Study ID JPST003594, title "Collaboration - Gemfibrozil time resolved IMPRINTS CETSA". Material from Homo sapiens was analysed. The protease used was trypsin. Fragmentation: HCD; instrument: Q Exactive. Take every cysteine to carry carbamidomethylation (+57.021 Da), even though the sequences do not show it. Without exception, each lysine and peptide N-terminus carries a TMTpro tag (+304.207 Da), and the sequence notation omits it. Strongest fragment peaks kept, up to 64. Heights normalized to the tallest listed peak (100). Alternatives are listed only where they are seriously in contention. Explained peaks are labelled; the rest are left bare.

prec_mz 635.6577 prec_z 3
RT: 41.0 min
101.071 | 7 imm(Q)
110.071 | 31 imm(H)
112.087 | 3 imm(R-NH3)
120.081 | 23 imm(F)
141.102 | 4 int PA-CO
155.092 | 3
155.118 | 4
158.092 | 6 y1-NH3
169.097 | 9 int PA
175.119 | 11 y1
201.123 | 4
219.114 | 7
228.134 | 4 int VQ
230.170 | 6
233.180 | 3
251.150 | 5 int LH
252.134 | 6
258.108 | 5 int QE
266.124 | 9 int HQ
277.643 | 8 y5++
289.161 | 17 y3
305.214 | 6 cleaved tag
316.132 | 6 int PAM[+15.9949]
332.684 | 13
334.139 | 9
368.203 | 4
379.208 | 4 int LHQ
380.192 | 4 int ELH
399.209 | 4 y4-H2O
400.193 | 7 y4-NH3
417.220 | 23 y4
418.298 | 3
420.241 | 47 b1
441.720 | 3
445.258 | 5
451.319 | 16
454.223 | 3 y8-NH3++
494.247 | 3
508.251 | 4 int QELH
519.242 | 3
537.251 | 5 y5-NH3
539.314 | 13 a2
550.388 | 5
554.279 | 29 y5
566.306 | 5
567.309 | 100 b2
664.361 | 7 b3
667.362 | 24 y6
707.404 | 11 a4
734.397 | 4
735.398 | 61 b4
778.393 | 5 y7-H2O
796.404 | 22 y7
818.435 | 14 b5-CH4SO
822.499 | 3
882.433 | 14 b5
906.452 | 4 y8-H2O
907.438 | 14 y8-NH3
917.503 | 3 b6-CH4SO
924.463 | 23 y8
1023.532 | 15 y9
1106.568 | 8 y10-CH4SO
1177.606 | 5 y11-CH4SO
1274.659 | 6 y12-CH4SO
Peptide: DFPAM[+15.9949]VQELHQGGR [99%]
Mods: oxidation on M5
Formula: C76[13C]7H130N22[15N]2O25S
Intensity explained: 85%
Bond coverage: 12 of 13
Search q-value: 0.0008
Organism: Homo sapiens
Measured neutral mass: 1903.951 Da
Order taken from the database: none